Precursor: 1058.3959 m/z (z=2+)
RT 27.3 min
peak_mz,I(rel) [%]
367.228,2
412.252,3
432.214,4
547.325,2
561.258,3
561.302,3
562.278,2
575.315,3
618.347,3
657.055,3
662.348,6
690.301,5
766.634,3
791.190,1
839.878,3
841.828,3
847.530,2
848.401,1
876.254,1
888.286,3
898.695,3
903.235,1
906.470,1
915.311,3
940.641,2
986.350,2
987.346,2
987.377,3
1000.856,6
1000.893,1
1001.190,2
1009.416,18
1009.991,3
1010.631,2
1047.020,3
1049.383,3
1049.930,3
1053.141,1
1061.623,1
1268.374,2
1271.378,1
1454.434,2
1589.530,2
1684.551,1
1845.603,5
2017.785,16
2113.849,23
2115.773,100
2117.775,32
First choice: GLVAAYSGES(+79.97)DS(+79.97)EEEQER [0.99]
Modified residues: phosphorylation on S10 and phosphorylation on S12
Chemical formula: C79H124N22O42P2
Precursor error: +2.5 ppm
Share of listed intensity explained: 52%
Bond coverage: 9 of 17
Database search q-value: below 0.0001
Order not shown by the fragments: G1-A4, G8-E9, S10-D11, S12-E13, Q16-R18
Labelled peaks: 432.214 [y3]; 561.258 [y4]; 690.301 [y5]; 986.350 [y7]; 1268.374 [y9]; 1454.434 [y11]; 888.286 [y14 2+]; 412.252 [b5]; 575.315 [b6]; 662.348 [b7]; 848.401 [b9]; 1684.551 [b15]; 1009.416 [precursor-H3PO4 2+]; 1049.383 [precursor-H2O 2+]; 2115.773 [precursor]; 987.346 [y7 13C]

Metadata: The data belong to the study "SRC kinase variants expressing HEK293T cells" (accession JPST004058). Source species: Homo sapiens. Sample conditions: strain: HEK293T; material: cell lysate; extract: TiO2 phosphopeptide enrichment. Proteolysis: trypsin.